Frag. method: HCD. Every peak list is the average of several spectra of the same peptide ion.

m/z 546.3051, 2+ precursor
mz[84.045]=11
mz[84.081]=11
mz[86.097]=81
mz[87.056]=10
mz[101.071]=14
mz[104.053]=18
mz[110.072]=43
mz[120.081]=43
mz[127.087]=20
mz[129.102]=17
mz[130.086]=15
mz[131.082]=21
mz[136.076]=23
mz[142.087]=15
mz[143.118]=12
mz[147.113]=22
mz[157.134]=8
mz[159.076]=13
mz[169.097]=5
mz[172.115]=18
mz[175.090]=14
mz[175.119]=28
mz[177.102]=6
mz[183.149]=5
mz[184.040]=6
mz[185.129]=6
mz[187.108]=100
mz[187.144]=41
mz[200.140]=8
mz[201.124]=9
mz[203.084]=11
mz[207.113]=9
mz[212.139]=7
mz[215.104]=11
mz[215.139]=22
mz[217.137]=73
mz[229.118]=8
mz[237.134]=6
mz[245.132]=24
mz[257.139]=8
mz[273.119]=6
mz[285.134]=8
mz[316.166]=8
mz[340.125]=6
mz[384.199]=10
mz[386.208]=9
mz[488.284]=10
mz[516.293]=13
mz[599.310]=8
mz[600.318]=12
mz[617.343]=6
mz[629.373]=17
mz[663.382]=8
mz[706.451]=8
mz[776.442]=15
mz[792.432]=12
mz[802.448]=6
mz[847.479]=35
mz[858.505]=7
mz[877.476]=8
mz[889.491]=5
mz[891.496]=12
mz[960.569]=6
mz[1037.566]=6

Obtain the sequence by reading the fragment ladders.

The precursor appears at m/z 546.3051 with charge 2+; its neutral mass is 1090.596 Da.

From the C-terminus, the y series, with water plus one proton (19.018) as its origin:
y1 175.119: +156.101 = R
y(n) 516.293: +341.174 = residues left unassigned
y(n) 629.373: +113.080 = L/I
y(n) 776.442: +147.069 = F
y(n) 847.479: +71.037 = A
y(n) 960.569: +113.090 = L/I
From the final y ion to the whole peptide (MH+): 131.03 = M

b ladder as read from the N-terminus, with a proton (1.007) as the base:
b2 245.132: +244.125 = a mass that would fit F + P, or L/I + M
b3 316.166: +71.034 = A

Result: MLAFL[gap 341.174]R, incomplete where a mass is shown. Leu and Ile weigh the same, so both are written L.

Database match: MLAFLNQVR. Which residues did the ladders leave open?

NQV accounts for the 341.174 gap (calc. 341.170).
Whole peptide: calculated 1090.596 Da, measured 1090.596.

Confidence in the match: near certain
Ion assignments: 86.097: imm L/I | 217.137: a(2) | 120.081: imm F | 847.479: y(7) | 175.119: y(1) | 245.132: b(2) | 104.053: imm M | 629.373: y(5) | 776.442: y(6) | 101.071: imm Q | 516.293: y(4) | 84.045: imm Q-NH3 | 87.056: imm N | 316.166: b(3) | 960.569: y(8)